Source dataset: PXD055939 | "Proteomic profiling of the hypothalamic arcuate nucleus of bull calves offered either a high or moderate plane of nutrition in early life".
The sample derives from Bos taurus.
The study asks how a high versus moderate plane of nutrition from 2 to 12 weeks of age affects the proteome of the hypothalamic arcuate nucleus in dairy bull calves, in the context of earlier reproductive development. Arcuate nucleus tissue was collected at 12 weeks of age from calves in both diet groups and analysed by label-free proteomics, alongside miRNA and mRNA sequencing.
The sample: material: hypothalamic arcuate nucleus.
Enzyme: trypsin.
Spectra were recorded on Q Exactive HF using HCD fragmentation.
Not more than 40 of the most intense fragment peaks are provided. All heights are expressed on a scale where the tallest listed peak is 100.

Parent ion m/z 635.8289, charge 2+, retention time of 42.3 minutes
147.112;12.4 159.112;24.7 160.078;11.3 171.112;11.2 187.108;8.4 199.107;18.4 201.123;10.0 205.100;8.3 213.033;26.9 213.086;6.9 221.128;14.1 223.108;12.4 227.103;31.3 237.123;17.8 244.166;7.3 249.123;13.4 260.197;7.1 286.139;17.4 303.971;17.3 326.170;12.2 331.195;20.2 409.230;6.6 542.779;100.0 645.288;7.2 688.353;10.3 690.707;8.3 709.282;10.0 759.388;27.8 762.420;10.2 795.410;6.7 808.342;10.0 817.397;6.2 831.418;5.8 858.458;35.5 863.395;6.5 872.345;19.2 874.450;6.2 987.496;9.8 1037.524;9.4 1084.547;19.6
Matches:
* SVPEVAEVEPSK, 99%
Modifications: none
Formula: C55H91N13O21
Calculated mass: 1269.6452 Da
Precursor error: -1.6 ppm
Bonds covered: 8 of 11
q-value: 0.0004
Taxon: Bos taurus
Precursor neutral mass: 1269.643 Da
Termini: one end was not made by the enzyme
Order not fixed by the main ion series: S1-V2, E7-E9
Peak labels:
y1	147.112
y3	331.195
y6	688.353
y7	759.388
y8	858.458
y9	987.496
y10	1084.547
y10++	542.779
b2	187.108
b10	1037.524
a2	159.112
internal VA	171.112
internal PE-CO	199.107
internal PE	227.103
internal VPE	326.170